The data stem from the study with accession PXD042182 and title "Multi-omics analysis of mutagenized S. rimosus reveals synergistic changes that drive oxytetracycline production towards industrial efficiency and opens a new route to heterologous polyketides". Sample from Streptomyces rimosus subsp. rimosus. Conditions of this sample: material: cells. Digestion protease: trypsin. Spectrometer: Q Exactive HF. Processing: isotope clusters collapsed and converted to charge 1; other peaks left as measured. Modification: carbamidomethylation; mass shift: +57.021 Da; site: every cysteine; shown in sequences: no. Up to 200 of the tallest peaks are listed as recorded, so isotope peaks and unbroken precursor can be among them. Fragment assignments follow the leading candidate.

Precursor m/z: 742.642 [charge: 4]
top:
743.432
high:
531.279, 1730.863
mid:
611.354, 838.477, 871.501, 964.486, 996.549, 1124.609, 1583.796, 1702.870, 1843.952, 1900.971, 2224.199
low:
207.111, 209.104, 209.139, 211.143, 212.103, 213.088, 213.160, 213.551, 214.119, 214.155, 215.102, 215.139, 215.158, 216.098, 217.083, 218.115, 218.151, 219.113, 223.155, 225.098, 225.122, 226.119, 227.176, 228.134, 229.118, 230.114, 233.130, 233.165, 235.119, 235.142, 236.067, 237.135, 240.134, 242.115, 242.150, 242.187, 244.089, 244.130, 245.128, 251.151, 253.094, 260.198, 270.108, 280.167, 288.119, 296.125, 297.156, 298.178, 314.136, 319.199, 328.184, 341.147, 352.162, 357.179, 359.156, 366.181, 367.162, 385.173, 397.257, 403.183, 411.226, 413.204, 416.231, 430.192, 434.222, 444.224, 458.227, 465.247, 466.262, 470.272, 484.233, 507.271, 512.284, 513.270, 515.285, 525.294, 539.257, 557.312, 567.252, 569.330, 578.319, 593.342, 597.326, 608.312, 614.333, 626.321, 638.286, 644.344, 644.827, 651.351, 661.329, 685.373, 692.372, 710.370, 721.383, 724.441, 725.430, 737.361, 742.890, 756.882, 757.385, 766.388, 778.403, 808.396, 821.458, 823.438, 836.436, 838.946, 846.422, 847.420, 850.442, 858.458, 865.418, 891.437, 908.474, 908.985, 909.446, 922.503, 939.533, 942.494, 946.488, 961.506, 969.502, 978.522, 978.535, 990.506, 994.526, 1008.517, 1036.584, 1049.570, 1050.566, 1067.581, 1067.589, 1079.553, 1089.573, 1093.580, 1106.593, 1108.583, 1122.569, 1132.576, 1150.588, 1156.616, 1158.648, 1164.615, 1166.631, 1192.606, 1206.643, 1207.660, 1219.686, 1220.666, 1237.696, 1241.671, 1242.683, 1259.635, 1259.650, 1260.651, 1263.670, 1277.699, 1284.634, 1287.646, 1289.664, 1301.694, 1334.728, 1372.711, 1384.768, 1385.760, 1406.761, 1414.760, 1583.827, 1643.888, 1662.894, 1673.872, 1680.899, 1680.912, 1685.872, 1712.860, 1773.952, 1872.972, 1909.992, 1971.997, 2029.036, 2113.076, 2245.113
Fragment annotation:
531.279,b12-H2O^2
1730.863,b19
1583.796,b18
1900.971,b21
1124.609,y11
996.549,y9
838.477,y7
611.354,y5
1702.870,a19
1843.952,b20
1150.588,b13
737.361,b8
1106.593,y11-H2O
397.257,y3
512.284,y4
638.286,b7
1287.646,b14
2029.036,b23
1680.912,y17
724.441,y6
567.252,b6
756.882,b17^2
990.506,b11-H2O
939.533,y8
1971.997,b22
808.396,b9
1079.553,b12
444.224,PGAAF internal
757.385,b17^2+i
280.167,y7^3
909.446,b10
297.156,PGAA internal
978.535,y9-H2O
539.257,a6
891.437,b10-H2O
251.151,HL internal
1050.566,y10-NH3
1662.894,y17-H2O
260.198,y2
226.119,PGA internal
1008.517,b11
213.160,LV internal
465.247,LVDH internal
557.312,PGAAFL internal
253.094,DH internal
1237.696,y12
209.104,AH internal
359.156,b4
288.119,b3
1067.581,y10
1259.650,a14
352.162,VDH internal
821.458,y7-NH3
593.342,y5-H2O
1122.569,b25^2
216.098,TN internal
366.181,DHL internal
1712.860,b19-H2O
270.108,b3-H2O
470.272,y8^2
1049.570,y10-H2O
341.147,b4-H2O
922.503,y8-NH3
228.134,NL internal
525.294,y10-H2O^2
430.192,b5
411.226,y7-NH3^2
1132.576,b13-H2O
242.150,y6^3
212.103,AGT-H2O internal
1872.972,a21
235.119,HP internal
225.098,DH-CO internal
223.155,HL-CO internal
1220.666,y12-NH3
1260.651,a14+i
1385.760,y13+i
1219.686,y12-H2O
242.187,y2-H2O
230.114,AGT internal
1384.768,y13
215.102,VD internal
219.113,AF internal
217.083,TD internal
Top candidate: ATDAAHAVATVAAHPGAAFLGAGTNLVDHLK, probability 0.99
Modified residues: none
Intensity explained: 54%
Bond coverage: 25 of 30
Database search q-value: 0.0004
Protein match: 4-hydroxybenzoyl-CoA reductase subunit beta (hcrB2, A0ABY3ZBE9)
Organism: Streptomyces rimosus
Stretches of unproven order: A1-D3, P15-A17, L30-K31